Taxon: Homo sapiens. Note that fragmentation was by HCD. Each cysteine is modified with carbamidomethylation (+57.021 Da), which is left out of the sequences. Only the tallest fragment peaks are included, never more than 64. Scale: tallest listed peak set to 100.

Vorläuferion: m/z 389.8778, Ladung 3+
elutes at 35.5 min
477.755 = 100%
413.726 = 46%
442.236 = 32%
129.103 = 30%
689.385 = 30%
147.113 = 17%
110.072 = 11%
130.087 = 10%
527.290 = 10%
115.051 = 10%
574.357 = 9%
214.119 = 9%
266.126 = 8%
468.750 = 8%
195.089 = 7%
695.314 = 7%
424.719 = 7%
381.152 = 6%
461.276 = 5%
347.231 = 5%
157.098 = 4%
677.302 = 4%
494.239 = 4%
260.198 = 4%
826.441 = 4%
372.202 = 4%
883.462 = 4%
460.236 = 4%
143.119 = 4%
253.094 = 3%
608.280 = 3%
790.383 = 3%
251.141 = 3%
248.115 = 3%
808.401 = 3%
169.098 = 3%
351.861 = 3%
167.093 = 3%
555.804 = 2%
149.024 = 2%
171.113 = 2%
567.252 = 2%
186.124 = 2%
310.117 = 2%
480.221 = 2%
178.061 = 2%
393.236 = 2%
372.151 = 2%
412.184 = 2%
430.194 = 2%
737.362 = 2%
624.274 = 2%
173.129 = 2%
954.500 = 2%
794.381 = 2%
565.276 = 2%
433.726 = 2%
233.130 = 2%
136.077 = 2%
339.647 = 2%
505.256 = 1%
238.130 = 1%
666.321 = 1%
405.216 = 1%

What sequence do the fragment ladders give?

Since the precursor at m/z 389.8778 has charge 3+, its neutral mass is 1166.612 Da.

y series read C-terminus first; origin at water plus a proton (19.018):
y1 147.113: +128.095 = K
y2 260.198: +113.085 = L/I
y3 347.231: +87.033 = S
y4 461.276: +114.045 = N
y5 574.357: +113.081 = L/I
y6 689.385: +115.028 = D
y7 826.441: +137.056 = H
y8 883.462: +57.021 = G
y9 954.500: +71.038 = A
Final y -> MH+: 213.12 = a gap that fits G + R, or N + V (order open)

b-ion series, N-terminus onward, starting at 1.007 (a proton):
b(n) 115.051: +114.044 = possibly N, or G + G
b(n) 214.119: +99.068 = V

Sequence with mass gaps: [114.044]VAGHDLNSLK. L is written for L/I.

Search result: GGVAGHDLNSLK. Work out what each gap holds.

GG weighs 114.043, for the gap of 114.044.
Total: 1166.604 Da calculated, 1166.612 Da from the precursor.

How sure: high
Interpreted peaks: 147.113 [y1] | 260.198 [y2] | 347.231 [y3] | 461.276 [y4] | 574.357 [y5] | 689.385 [y6] | 826.441 [y7] | 413.726 [y7 2+] | 883.462 [y8] | 442.236 [y8 2+] | 954.500 [y9] | 477.755 [y9 2+] | 527.290 [y10 2+] | 351.861 [y10 3+] | 555.804 [y11 2+] | 115.051 [b2] | 214.119 [b3] | 129.103 [y1-H2O] | 130.087 [y1-NH3] | 405.216 [y7-NH3 2+] | 433.726 [y8-NH3 2+] | 468.750 [y9-H2O 2+] | 186.124 [a3] | 143.119 [int VA-CO] | 157.098 [int GV] | 167.093 [int GH-CO] | 171.113 [int VA] | 195.089 [int GH] | 253.094 [int HD] | 266.126 [int AGH] | 310.117 [int GHD] | 381.152 [int AGHD] | 430.194 [int DLNS] | 480.221 [int HDLN] | 110.072 [imm H]